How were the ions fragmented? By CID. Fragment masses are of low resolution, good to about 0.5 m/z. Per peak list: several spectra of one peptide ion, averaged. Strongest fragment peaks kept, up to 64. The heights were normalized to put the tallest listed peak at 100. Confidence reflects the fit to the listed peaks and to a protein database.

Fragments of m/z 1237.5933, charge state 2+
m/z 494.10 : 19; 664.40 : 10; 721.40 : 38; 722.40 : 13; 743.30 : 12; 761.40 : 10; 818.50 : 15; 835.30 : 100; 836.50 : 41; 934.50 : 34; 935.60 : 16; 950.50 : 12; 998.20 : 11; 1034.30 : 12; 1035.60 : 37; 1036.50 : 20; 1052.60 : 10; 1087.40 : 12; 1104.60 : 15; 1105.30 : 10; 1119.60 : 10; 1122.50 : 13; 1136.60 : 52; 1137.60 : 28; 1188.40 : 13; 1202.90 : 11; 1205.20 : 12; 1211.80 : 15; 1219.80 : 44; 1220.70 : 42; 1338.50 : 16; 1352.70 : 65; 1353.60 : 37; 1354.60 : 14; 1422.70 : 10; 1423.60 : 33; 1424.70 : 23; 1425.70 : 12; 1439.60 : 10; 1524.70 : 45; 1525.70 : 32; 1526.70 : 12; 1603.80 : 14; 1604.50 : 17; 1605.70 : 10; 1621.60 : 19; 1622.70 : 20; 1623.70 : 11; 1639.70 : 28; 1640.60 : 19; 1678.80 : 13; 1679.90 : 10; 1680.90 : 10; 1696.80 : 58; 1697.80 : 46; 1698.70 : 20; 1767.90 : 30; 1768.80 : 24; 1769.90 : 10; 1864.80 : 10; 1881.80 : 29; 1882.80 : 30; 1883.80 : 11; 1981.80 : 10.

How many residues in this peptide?
Number of residues: 25.

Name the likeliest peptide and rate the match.
GSSFTLNAGDTATDTTVNGGLFTAR (prob. 0.99)

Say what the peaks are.
494.10: y4 | 664.40: y6 +GL | 721.40: y7 +G | 934.50: y9 +VN | 1035.60: y10 +T | 1136.60: y11 +T | 1352.70: y13 +TD | 1423.60: y14 +A | 1524.70: y15 +T | 1696.80: y17 +GD | 1767.90: y18 +A | 1881.80: y19 +N | 998.20: y20^2+ +L | 950.50: b10 | 1122.50: b12 +TA | 1338.50: b14 +TD | 1439.60: b15 +T | 1119.60: y11-17 | 1678.80: y17-18 | 1864.80: y19-17 | 761.40: b8-17 | 1034.30: b11-17 | 1104.60: b12-18 | 1422.70: b15-17 | 818.50: b9-17 or y8-17 | 835.30: b9 or y8 | 1621.60: b17-18 or y16-18 | 1639.70: y16 or b17 | 722.40: y7 isotope | 935.60: y9 isotope | 1036.50: y10 isotope | 1137.60: y11 isotope | 1353.60: y13 isotope | 1424.70: y14 isotope | 1525.70: y15 isotope | 1679.90: y17-18 isotope | 1697.80: y17 isotope | 1768.80: y18 isotope | 1882.80: y19 isotope

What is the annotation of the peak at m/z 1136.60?
The annotation at m/z 1136.60 is y11, which stands for the last 11 residues (TTVNGGLFTAR), charge 1+.

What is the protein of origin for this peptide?
Antigen 43 (flu, P39180), residues 420 to 444.

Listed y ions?
y4, y6, y7, y9, y10, y11, y13, y14, y15, y17, y18, y19 and y20.